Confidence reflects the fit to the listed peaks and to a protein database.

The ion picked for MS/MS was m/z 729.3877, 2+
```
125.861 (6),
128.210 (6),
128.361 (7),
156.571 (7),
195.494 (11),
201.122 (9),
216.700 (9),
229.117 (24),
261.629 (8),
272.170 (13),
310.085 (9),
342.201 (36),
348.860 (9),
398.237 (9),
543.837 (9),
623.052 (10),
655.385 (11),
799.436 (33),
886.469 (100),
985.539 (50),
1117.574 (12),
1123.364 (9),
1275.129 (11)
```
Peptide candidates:
#1 LDLMVSGSAALQPR (secure, 99%)
Chemical formula: C62H108N18O20S
Calculated mass: 1456.7708 Da
Precursor mass error: -6.8 ppm
Bond coverage: 7 of 13
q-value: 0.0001
Source protein: AMP-dependent synthetase and ligase (Fjoh_4728, A5FAN8)
Residues: 336-349
Order not shown by the fragments: L1-D2, G7-S8, A9-Q12, P13-R14
Identified fragments: 201.122: a2 | 229.117: b2 | 272.170: y2 | 342.201: b3 | 655.385: y6 | 799.436: y8 | 886.469: y9 | 985.539: y10

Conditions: Species: Flavobacterium johnsoniae UW101. Conditions of this sample: strain: UW101; material: soluble fraction; extract: SDS-PAGE gel bands, trypsin digest. The digesting enzyme was trypsin. Instrument | Orbitrap Fusion Lumos.